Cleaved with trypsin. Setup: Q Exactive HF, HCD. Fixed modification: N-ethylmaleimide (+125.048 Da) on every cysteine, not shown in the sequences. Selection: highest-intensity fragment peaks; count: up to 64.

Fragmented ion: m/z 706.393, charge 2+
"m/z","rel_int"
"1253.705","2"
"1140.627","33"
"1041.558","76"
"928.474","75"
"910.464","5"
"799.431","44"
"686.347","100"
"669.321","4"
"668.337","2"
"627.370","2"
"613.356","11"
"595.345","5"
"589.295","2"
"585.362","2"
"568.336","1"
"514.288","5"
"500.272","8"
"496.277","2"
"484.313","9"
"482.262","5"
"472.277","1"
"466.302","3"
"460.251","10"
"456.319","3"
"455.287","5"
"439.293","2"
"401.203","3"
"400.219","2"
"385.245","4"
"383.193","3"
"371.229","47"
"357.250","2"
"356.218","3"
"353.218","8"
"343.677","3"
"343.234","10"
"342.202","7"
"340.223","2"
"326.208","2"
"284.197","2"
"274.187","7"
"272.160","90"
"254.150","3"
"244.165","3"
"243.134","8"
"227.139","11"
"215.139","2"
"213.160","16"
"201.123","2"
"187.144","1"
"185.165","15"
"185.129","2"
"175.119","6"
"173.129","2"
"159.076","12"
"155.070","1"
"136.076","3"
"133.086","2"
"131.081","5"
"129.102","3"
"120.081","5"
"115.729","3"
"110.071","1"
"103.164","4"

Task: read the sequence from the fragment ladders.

The 2+ precursor at m/z 706.393 corresponds to a neutral mass of 1410.771 Da.

The y ions, taken from the C-terminus, build up from water plus a proton (19.018):
y1 175.119: +156.101 = R
y2 274.187: +99.068 = V
y 460.251: +186.064 = a gap that may be W, or A + D, or E + G (this step gives no order)
y 589.295: +129.044 = E
y 686.347: +97.052 = P
y 799.431: +113.084 = L/I
y 928.474: +129.043 = E
y 1041.558: +113.084 = L/I
y 1140.627: +99.069 = V
y 1253.705: +113.078 = L/I
Between the last y ion and the whole peptide (MH+): 158.07 = a gap that may be A + S, or G + T (this step gives no order)

We read the b series from the N-terminus, starting from a proton (1.007):
b2 159.076: +158.069 = a gap that may be A + S, or G + T (this step gives no order)
b3 272.160: +113.084 = L/I
b4 371.229: +99.069 = V
b5 484.313: +113.084 = L/I
b6 613.356: +129.043 = E

Partial sequence: {158.069}LVLELPE{186.064}VR. Leu and Ile weigh the same, so both are written L.

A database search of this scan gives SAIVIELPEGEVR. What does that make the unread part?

The gap of 158.069 is SA, calculated 158.069.
The gap of 186.064 is GE, calculated 186.064.
Its calculated mass is 1410.772 Da, and the precursor gives 1410.771.

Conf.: 99%
Matched peaks: a(2) (131.081), b(2) (159.076), y(1) (175.119), AI internal (185.129), IV-CO internal (185.165), IV internal (213.160), IE-CO internal (215.139), IE internal (243.134), a(3) (244.165), b(3)-H2O (254.150), b(3) (272.160), y(2) (274.187), AIV internal (284.197), VIE internal (342.202), a(4) (343.234), y(6)^2 (343.677), b(4)-H2O (353.218), IEL internal (356.218), b(4) (371.229), y(7)^2 (400.219), IVIE internal (455.287), a(5) (456.319), y(4) (460.251), b(5)-H2O (466.302), b(5) (484.313), a(6) (585.362), y(5) (589.295), b(6)-H2O (595.345), b(6) (613.356), y(6)-H2O (668.337), y(6)-NH3 (669.321), y(6) (686.347), y(7) (799.431), y(8)-H2O (910.464), y(8) (928.474), y(9) (1041.558), y(10) (1140.627), y(11) (1253.705)